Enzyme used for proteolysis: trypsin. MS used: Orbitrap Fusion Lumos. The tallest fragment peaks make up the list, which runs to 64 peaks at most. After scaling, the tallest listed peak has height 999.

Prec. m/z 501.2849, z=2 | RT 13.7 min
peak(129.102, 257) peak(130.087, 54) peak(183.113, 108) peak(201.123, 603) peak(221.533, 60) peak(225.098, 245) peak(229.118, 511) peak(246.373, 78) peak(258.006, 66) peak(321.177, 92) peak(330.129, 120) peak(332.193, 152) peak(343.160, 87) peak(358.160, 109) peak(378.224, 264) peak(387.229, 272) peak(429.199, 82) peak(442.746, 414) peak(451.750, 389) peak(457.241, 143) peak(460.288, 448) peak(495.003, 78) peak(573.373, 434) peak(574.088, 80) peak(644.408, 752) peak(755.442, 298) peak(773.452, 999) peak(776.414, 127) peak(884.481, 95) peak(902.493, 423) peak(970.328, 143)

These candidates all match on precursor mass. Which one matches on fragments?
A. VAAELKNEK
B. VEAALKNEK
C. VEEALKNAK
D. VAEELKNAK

Result: C, VEEALKNAK. b and y ion matches: 2 for A, 5 for B, 11 for C and 6 for D.

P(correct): 0.99
Fragment ions:
m/z 129.102: y1-H2O
m/z 130.087: y1-NH3
m/z 201.123: a2
m/z 229.118: b2
m/z 330.129: internal-EEA
m/z 332.193: y3
m/z 358.160: b3
m/z 378.224: y7-H2O^2
m/z 387.229: y7^2
m/z 429.199: b4
m/z 442.746: y8-H2O^2
m/z 451.750: y8^2
m/z 460.288: y4
m/z 573.373: y5
m/z 644.408: y6
m/z 755.442: y7-H2O
m/z 773.452: y7
m/z 884.481: y8-H2O
m/z 902.493: y8